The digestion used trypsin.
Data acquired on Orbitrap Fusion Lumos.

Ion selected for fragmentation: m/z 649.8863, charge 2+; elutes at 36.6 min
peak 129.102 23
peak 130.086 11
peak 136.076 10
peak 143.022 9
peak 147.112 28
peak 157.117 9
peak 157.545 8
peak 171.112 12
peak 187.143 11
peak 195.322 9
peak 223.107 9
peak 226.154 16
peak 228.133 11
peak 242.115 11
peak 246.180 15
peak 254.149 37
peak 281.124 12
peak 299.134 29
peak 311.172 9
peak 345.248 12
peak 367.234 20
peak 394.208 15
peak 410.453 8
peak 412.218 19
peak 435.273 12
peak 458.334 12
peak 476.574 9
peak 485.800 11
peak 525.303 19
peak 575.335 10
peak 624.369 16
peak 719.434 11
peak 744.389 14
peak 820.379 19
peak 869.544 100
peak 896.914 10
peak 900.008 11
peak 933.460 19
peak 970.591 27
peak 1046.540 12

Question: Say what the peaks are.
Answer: y(1)-H2O (129.10), y(1)-NH3 (130.09), y(1) (147.11), b(2) (171.11), b(3) (228.13), y(2) (246.18), int. PNS-H2O (281.12), int. PNS (299.13), b(4)-H2O (311.17), y(3) (345.25), b(5)-H2O (412.22), y(8)^2 (435.27), y(4) (458.33), y(9)^2 (485.80), int. PNSIL (525.30), int. PNSILV (624.37), y(8) (869.54), y(9) (970.59)

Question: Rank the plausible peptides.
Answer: LGGTTPNSILVVK (99%)

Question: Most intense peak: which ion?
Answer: That's y(8) at m/z 869.544, in other words the last 8 residues (PNSILVVK), charge 1+.

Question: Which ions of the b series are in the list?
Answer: b2 and b3.

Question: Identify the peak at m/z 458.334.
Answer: The identity of the m/z 458.334 peak is y(4): the last 4 residues (LVVK), charge 1+.